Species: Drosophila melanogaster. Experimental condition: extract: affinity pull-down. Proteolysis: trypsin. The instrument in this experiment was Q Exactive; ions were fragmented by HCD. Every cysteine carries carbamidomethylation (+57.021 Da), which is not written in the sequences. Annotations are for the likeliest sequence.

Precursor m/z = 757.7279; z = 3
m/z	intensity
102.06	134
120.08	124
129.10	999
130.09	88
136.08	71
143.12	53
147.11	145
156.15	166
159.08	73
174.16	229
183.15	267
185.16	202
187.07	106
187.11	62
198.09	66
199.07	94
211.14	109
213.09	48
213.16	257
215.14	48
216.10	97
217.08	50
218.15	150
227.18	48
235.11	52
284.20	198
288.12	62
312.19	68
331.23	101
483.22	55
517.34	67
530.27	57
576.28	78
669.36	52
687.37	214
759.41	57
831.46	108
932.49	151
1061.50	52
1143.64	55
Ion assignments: 147.11 = y1 | 218.15 = y2 | 331.23 = y3 | 517.34 = y5 | 831.46 = y8 | 213.16 = b2 | 284.20 = b3 | 129.10 = y1-H2O | 130.09 = y1-NH3 | 185.16 = a2 | 288.12 = internal TEG | 312.19 = internal PLT | 102.06 = imm E
Interpretation: VLAVNTEGESEPLTGEQSVIAK
Estimated probability: 90%
Lower-ranked matches: none in contention
PTMs: none
Cleavages seen: 7 of 21
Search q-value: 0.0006
Protein match: Bent, isoform F (bt, D1YSG0)
Position in protein: 4258-4279
Species: Drosophila melanogaster
Order taken from the database: V1-L2, V4-T14, G15-Q17, S18-V19